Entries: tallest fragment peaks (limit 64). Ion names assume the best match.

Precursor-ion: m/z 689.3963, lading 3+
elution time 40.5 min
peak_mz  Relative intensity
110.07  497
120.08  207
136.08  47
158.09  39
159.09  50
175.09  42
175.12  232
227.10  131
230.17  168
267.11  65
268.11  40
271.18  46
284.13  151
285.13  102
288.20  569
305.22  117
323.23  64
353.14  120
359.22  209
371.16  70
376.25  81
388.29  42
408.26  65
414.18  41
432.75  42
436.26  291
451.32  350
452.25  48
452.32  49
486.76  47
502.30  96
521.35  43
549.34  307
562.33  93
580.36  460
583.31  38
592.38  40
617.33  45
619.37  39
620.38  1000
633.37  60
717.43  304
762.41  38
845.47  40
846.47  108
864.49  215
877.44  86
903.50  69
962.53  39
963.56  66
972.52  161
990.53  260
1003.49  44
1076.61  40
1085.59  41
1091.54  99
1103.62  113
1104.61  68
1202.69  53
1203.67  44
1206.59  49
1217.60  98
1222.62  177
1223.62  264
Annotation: 110.07 -> imm. H, 120.08 -> imm. F, 227.10 -> internal PE, 267.11 -> internal HE, 284.13 -> internal PEG, 285.13 -> internal FH, 305.22 -> intact tag, 359.22 -> y3^2+, 371.16 -> internal PEGS, 408.26 -> a1, 414.18 -> internal FHE, 432.75 -> y4^2+, 436.26 -> b1, 451.32 -> y1, 521.35 -> a2, 549.34 -> b2, 580.36 -> y2, 583.31 -> internal PEGSLV, 592.38 -> a3, 620.38 -> b3, 717.43 -> b4, 846.47 -> b5, 864.49 -> y4, 903.50 -> b6, 962.53 -> a7, 963.56 -> y5, 972.52 -> b7-18, 990.53 -> b7, 1103.62 -> b8, 1202.69 -> b9, 1203.67 -> y8-17
Rank 1: [TMTpro]-MIAPEGSLVFHEK[TMTpro] (confidence 0.99)
PTMs: a TMTpro tag on the N-terminus and a TMTpro tag on K13
Formula: C82[13C]14H154N18[15N]4O25S
Calculated monoisotopic mass: 2065.1527 Da
Mass error: +6.9 ppm
Explained intensity: 65%
Bonds covered: 12 of 12
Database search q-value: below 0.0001
Protein match: Phosphatidylinositol transfer protein beta isoform (Pitpnb, P53811)
Observed mass: 2065.167 Da
Residues the ladder does not order: none

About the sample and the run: organism=Mus musculus. Recorded for this sample: material: medial prefrontal cortex. Protein cleavage by trypsin. Instrument of acquisition: Orbitrap Fusion Lumos.